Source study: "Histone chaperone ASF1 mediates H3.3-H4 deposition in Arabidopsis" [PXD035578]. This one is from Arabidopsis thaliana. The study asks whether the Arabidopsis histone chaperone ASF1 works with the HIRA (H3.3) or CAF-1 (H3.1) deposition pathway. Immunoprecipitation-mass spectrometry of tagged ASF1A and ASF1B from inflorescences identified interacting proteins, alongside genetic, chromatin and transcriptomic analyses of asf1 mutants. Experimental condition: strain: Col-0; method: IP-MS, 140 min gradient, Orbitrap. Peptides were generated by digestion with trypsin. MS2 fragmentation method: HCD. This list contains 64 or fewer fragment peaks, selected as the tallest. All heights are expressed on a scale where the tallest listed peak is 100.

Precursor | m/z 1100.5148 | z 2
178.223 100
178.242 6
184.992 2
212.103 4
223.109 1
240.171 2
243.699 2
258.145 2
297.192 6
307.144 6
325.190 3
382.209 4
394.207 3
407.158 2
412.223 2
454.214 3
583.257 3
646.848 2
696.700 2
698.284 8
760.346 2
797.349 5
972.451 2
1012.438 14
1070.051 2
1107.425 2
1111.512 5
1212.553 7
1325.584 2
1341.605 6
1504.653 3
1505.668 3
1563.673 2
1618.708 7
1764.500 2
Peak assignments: y2+ +C[+57.0215]K = 307.14; y3+ +F = 454.21; y4+ +E = 583.26; y5+ +D = 698.28; y6+ +V = 797.35; y8+ +SQ = 1012.44; y9+ +V = 1111.51; y10+ +T = 1212.55; y11+ +E = 1341.61; y12+ +Y = 1504.65; y13+ +N = 1618.71; b3+ +SAV = 258.15; b5+ +GP = 412.22; b5-H2O+ = 394.21; internal GPG = 212.10; internal AVGP = 325.19; internal PGIN = 382.21; internal NYE = 407.16; y12+ isotope = 1505.67
Peptide matches:
#1 SAVGPGINYETVSQVDEFC[+57.0215]K | high, 99%
Mods: carbamidomethylation on C19
Chemical formula: C95H146N24O34S
Matched intensity: 39%
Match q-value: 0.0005
Neutral mass: 2199.015 Da
Stretches of unproven order: S1-V3, G4-P5, G6-I7, S13-Q14, C19-K20